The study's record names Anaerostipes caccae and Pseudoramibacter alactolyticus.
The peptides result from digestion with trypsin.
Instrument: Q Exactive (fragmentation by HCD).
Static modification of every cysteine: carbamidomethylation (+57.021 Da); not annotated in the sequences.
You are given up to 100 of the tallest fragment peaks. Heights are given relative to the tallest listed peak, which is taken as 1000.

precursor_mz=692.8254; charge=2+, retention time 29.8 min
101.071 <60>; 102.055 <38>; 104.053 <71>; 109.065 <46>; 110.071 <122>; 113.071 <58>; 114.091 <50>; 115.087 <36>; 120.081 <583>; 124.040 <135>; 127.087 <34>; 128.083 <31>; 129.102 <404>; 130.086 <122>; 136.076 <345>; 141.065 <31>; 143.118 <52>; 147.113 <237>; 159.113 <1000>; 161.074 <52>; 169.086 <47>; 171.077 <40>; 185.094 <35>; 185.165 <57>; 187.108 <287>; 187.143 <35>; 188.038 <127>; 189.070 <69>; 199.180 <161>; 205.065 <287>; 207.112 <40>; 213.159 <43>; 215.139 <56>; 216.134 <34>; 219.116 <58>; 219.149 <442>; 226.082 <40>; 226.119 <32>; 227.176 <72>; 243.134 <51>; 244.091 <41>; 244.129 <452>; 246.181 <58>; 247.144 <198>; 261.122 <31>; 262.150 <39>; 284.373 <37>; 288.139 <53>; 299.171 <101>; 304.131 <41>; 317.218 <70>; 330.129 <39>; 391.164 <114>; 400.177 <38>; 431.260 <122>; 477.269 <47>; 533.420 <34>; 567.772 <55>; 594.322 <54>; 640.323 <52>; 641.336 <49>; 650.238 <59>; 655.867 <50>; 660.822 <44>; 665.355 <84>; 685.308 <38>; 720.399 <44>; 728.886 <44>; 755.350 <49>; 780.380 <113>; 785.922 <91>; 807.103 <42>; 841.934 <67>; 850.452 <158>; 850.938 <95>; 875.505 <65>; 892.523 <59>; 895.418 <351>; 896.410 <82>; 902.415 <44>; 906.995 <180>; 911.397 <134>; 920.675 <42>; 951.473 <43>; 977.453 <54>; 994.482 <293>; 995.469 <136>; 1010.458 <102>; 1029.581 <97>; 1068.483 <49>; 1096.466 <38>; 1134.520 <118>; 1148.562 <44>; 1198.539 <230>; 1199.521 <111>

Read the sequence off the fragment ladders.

The 2+ precursor at m/z 692.8254 corresponds to a neutral mass of 1383.636 Da.

y ladder as read from the C-terminus, with water plus a proton (19.018) as the base:
y1 147.113: +128.095 = K
y2 246.181: +99.068 = V
y3 317.218: +71.037 = A
y4 431.260: +114.042 = N
y5 594.322: +163.062 = Y
y6 665.355: +71.033 = A
y7 780.380: +115.025 = D
y8 895.418: +115.038 = D
y9 994.482: +99.064 = V
y11 1198.539: +204.057 = possibly G + M(+15.99) (order not shown)
From the final y ion to the full peptide (MH+): 186.10 = possibly S + V (order not shown)

From the N-terminus, the b series, with one proton (1.007) as its origin:
b2 187.108: +186.101 = possibly S + V (order not shown)
b3 244.129: +57.021 = G
b4 391.164: +147.035 = M(+15.99)

These steps get as far as [186.101 Da]GM(ox)VDDAYNAVK, leaving the gaps open.

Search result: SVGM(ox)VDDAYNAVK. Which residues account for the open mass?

186.101 Da is SV, whose residues add up to 186.100.
Its calculated mass is 1383.634 Da, and the precursor gives 1383.636.

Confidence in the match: 99%
Ion assignments:
159.113  a2
244.129  b3
129.102  y1-H2O
895.418  y8
136.076  imm Y
994.482  y9
187.108  b2
147.113  y1
1198.539  y11
130.086  y1-NH3
431.260  y4
391.164  b4
780.380  y7
665.355  y6
104.053  imm M
317.218  y3
246.181  y2
594.322  y5
977.453  y9-NH3
660.822  prec-CH4SO^2
304.131  internal VGM(ox)
330.129  internal VDD
216.134  a3
226.119  b3-H2O